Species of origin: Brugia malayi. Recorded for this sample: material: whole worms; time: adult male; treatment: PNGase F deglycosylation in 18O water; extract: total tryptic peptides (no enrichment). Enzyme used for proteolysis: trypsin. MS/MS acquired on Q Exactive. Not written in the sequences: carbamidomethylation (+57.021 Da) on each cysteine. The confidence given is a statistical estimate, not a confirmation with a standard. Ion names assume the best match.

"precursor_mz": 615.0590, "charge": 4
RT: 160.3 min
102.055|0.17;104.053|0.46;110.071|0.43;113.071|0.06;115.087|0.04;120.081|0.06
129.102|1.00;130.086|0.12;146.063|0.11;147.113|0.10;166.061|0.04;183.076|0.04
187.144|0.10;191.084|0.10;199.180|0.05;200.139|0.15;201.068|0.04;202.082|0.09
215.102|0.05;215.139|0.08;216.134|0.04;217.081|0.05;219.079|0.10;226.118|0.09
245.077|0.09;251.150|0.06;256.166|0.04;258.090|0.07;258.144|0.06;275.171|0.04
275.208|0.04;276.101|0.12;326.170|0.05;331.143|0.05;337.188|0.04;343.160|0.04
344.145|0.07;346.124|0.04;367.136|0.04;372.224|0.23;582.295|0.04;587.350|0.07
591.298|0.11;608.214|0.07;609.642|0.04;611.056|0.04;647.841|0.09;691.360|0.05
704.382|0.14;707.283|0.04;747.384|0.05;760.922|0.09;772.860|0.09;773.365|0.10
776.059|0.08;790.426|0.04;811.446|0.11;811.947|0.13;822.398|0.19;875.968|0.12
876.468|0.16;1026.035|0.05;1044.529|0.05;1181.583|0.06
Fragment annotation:
y1 147.113
y2 275.171
y3 372.224
y5 587.350
y9 1044.529
y10 1181.583
y10(2+) 591.298
y11(2+) 647.841
y12(2+) 704.382
y13(2+) 760.922
y14(2+) 811.446
y15(2+) 875.968
y18(2+) 1026.035
y21(3+) 776.059
b2 219.079
b3 276.101
b6 608.214
b7 707.283
y1-H2O 129.102
y1-NH3 130.086
y2-NH3 258.144
y10-H2O(2+) 582.295
b2-H2O 201.068
b3-H2O 258.090
a2 191.084
TI-CO internal 187.144
SN internal 202.082
TI internal 215.139
SK internal 216.134
PQ internal 226.118
IH internal 251.150
NVE internal 343.160
DLD internal 344.145
HND internal 367.136
immonium E 102.055
immonium M 104.053
immonium H 110.071
y14(2+) iso1 811.947
y15(2+) iso1 876.468
Putative peptide: MSGMSNVETIIIHNDLDSKPQK [firm, 99%]
Precursor error: +1.2 ppm
Matched intensity: 76%
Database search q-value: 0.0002
Protein: Bm9917 (Bm9917, A0A0H5SL15)
Organism: Brugia malayi